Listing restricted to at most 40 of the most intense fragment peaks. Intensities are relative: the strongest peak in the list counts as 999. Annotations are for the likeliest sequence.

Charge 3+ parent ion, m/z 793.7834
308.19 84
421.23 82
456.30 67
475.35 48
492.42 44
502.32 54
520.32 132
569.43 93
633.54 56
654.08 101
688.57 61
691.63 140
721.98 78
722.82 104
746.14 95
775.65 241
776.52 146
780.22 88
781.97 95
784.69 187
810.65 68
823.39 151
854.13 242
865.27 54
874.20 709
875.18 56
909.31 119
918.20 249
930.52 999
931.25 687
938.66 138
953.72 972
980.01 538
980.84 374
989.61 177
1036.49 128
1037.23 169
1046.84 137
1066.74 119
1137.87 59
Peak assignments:
| m/z | ion |
|---|---|
| 308.19 | b(3) |
| 421.23 | b(4) |
| 492.42 | a(5) |
| 502.32 | b(5)-H2O |
| 520.32 | b(5) |
| 569.43 | y(11)²⁺ |
| 633.54 | b(6) |
| 654.08 | y(19)³⁺ |
| 688.57 | y(6) |
| 691.63 | y(20)³⁺ |
| 722.82 | y(14)²⁺ |
| 746.14 | y(21)³⁺ |
| 775.65 | y(7) |
| 776.52 | y(7) M+1 |
| 780.22 | y(15)²⁺ |
| 823.39 | y(16)²⁺ |
| 865.27 | y(17)-H2O²⁺ |
| 874.20 | y(17)²⁺ |
| 930.52 | y(18)²⁺ |
| 938.66 | y(8) |
| 980.01 | y(19)²⁺ |
| 1066.74 | y(10) |
Interpretation: SGYLVITSDK(+8)GLAGAYSANVLK(+8)K(+8)
Certainty: 99%
Competing matches: none
Formula: C88[13C]18H175N21[15N]6O33 | Matched intensity: 52% | Bond coverage: 13 of 22 | Species: Staphylococcus aureus | Measured neutral mass: 2378.328 Da

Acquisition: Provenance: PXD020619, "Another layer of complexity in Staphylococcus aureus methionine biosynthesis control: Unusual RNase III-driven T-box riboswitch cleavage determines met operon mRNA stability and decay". Biological source: Staphylococcus aureus subsp. aureus str. Newman. Sample conditions: strain: Newman; material: cells; medium: chemically defined medium without methionine; treatment: methionine addition after methionine deprivation; dose: 10 mM methionine. Digestion of the proteins employed trypsin. Fragment tolerance: 0.5 m/z.